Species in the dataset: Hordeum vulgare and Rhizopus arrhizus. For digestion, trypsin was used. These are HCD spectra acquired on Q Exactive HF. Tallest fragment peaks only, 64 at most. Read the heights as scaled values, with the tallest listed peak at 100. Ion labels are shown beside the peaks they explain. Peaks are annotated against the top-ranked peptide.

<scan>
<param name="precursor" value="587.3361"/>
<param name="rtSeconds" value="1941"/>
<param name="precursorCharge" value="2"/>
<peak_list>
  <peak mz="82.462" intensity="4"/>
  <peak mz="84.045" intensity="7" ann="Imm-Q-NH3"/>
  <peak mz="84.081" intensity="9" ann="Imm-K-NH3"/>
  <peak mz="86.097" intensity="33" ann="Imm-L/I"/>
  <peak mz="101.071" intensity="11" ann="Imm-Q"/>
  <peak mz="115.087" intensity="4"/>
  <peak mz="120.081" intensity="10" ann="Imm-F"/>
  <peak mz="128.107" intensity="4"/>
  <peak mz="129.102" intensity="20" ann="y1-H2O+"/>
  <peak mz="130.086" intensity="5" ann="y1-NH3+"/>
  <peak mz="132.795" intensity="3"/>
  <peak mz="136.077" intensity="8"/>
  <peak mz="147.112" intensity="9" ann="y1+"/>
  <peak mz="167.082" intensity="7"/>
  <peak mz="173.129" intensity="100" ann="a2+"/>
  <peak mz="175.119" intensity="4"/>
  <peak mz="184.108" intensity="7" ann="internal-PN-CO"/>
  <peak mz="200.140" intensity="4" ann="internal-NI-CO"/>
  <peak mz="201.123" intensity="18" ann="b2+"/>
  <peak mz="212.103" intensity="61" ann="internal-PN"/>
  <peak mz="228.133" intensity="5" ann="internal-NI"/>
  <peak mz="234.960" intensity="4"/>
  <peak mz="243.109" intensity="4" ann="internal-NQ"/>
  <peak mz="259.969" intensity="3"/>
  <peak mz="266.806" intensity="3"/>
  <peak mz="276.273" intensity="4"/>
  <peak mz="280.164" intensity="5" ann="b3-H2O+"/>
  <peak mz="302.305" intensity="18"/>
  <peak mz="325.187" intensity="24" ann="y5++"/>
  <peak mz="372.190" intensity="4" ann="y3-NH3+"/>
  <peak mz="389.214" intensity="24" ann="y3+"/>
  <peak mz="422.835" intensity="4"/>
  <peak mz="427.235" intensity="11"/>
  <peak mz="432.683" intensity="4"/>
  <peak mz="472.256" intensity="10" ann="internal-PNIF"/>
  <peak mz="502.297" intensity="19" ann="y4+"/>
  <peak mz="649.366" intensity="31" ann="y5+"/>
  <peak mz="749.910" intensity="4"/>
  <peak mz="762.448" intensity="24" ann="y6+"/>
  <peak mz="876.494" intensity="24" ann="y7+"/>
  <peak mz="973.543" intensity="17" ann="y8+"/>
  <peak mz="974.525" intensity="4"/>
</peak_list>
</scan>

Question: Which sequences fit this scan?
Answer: TVPNIFINQK
Estimated probability: 0.99

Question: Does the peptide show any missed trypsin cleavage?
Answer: None.